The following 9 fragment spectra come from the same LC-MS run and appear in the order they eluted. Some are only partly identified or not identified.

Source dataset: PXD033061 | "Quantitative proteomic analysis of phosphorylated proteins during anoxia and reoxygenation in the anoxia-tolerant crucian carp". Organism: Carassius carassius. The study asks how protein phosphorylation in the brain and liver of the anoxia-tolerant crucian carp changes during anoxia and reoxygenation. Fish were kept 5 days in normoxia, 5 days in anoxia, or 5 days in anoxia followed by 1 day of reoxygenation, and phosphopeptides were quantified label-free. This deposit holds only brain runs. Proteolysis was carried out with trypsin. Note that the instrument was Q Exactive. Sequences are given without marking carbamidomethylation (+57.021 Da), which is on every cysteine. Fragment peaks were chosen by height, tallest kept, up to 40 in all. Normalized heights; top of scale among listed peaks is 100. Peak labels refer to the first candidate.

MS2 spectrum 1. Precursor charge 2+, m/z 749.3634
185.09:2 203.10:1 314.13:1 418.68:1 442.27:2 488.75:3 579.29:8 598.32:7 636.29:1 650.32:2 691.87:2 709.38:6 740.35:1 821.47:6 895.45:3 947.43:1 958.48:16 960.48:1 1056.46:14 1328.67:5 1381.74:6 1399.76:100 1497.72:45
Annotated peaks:
b4	442.27
y5	579.29
parent-H2O²⁺	740.35
b8-H3PO4	821.47
y9-H3PO4	958.48
y9	1056.46
parent	1497.72
Candidates: {"VKVDGPRS(+79.97)PSYGR": "60%", "anything else": "40%"}

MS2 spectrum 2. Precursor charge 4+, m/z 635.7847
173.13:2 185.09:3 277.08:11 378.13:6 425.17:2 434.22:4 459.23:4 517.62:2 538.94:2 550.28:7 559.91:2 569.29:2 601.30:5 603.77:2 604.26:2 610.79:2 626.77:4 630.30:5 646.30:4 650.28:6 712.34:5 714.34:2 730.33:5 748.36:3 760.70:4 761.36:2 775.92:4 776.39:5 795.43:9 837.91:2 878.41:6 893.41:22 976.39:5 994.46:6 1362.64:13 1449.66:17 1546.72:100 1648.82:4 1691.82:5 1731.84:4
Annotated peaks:
internal-PS	185.09
b5	459.23
y10²⁺	610.79
y11²⁺	646.30
b8-H3PO4	712.34
b10-H2O	976.39
y12	1362.64
y13	1449.66
y14	1546.72
Candidates: {"GSSARPSS(+79.97)PSPSAASEQEKEDVEK": "65%", "GSSARPS(+79.97)SPSPSAASEQEKEDVEK": "15%", "GSSARPSSPS(+79.97)PSAASEQEKEDVEK": "10%"}
These differ only in where the modification sits.

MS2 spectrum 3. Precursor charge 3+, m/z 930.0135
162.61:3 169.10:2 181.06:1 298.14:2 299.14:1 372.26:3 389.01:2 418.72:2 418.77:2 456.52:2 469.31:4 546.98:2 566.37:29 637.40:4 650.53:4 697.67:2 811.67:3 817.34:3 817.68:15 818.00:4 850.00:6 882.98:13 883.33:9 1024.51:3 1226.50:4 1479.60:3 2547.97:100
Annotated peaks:
internal-AP	169.10
y3	372.26
y4	469.31
y5	566.37
y6	637.40
y9	1024.51
y22-H3PO4	2547.97
Candidates: {"AAPAEES(+79.97)DEDEDES(+79.97)EEEEAPPPKK": "90%"}
PTMs: phosphorylation on S7 and phosphorylation on S14; Bond coverage: 5 of 23; Order not shown by the fragments: A1-E15, P22-K24

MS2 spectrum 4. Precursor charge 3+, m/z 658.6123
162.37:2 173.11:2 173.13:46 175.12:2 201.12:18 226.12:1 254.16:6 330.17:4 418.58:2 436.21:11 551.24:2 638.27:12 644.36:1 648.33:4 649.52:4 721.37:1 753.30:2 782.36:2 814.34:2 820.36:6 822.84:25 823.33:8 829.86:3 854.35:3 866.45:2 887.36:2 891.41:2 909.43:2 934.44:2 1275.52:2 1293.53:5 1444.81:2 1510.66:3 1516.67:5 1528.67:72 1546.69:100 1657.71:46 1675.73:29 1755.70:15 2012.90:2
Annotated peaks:
a2	173.13
y1	175.12
b2	201.12
internal-PR	254.16
b3	330.17
y4	436.21
y5	551.24
y6	638.27
y7	753.30
y14²⁺	822.84
y8	854.35
b7	866.45
y15²⁺	887.36
y12-H3PO4	1293.53
y14-H3PO4	1546.69
y15-H3PO4	1675.73
y15-H2O	1755.70
Candidates: {"SLEPRPWS(+79.97)STDSDSSSR": "55%", "SLEPRPWSS(+79.97)TDSDSSSR": "40%"}
These differ only in where the modification sits.

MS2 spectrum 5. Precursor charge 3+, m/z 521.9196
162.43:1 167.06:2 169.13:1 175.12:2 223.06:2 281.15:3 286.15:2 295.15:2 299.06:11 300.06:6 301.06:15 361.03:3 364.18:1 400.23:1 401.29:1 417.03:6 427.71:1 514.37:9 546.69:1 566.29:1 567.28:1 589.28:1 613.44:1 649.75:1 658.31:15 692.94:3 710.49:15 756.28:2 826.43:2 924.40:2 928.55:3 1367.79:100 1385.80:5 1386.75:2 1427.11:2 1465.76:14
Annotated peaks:
y1	175.12
b2	286.15
b5-H3PO4²⁺	295.15
y3	401.29
y4	514.37
b5-H3PO4	589.28
y5	613.44
y6	710.49
b6-H3PO4	756.28
Candidates: {"REPS(+79.97)HS(+79.97)PVLILR": "90%"}
PTMs: phosphorylation on S4 and phosphorylation on S6; Bond coverage: 6 of 11; Order not shown by the fragments: R1-E2, P3-S6

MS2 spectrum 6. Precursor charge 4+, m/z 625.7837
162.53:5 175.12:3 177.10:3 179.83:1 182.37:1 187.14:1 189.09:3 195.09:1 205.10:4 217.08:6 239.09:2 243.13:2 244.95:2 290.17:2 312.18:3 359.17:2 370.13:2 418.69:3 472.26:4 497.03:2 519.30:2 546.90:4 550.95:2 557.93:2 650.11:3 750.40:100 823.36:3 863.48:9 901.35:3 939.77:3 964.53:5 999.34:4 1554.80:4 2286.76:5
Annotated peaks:
y1	175.12
internal-GF-CO	177.10
a2	189.09
internal-GF	205.10
b2	217.08
y2	312.18
y6	750.40
y7	863.48
b8-H3PO4	901.35
y8	964.53
b8	999.34
Candidates: {"SEDS(+79.97)EDKQYVGFATLPNQVHR": "75%", "SEDSEDKQY(+79.97)VGFATLPNQVHR": "15%"}
These differ only in where the modification sits.

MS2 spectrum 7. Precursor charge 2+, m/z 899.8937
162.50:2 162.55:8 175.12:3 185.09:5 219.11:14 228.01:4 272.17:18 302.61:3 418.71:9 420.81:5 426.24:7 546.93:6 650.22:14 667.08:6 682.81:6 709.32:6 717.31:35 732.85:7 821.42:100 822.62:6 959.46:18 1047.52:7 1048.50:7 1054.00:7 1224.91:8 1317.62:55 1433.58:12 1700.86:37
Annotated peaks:
y1	175.12
internal-PS	185.09
b2	219.11
y2	272.17
y4	426.24
y14²⁺	717.31
y8	821.42
Candidates: {"FAFPSSSSS(+79.97)PPNSPGPR": "45%", "FAFPSSS(+79.97)SSPPNSPGPR": "15%", "FAFPSS(+79.97)SSSPPNSPGPR": "10%", "FAFPSSSS(+79.97)SPPNSPGPR": "10%", "anything else": "20%"}
These differ only in where the modification sits.

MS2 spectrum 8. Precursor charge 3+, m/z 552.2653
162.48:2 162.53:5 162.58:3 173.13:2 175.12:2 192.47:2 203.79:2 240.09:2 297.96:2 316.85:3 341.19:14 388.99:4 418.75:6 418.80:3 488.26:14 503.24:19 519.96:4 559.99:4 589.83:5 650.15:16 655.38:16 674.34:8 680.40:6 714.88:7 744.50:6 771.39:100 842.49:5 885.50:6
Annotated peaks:
y3	341.19
y4	488.26
b7-H3PO4	655.38
y5	674.34
y6	771.39
Candidates: {"SGSKLS(+79.97)LMPWFHGK": "45%", "SGS(+79.97)KLSLMPWFHGK": "25%", "S(+79.97)GSKLSLMPWFHGK": "15%"}
These differ only in where the modification sits.

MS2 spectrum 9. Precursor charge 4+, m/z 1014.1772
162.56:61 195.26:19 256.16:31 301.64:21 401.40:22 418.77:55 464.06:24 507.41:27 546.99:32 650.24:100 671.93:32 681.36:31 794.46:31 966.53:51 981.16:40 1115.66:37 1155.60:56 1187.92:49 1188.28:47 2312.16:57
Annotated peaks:
y6	681.36
y7	794.46
y9	966.53
b19²⁺	1187.92
Candidates: {"KKGELMENDQDAMEYS(+79.97)S(+79.97)EEEEVDLQTALTGFQTK": "30%", "KKGELMENDQDAMEY(+79.97)S(+79.97)SEEEEVDLQTALTGFQTK": "15%", "KKGELMENDQDAMEY(+79.97)SS(+79.97)EEEEVDLQTALTGFQTK": "15%", "anything else": "40%"}
These differ only in where the modification sits.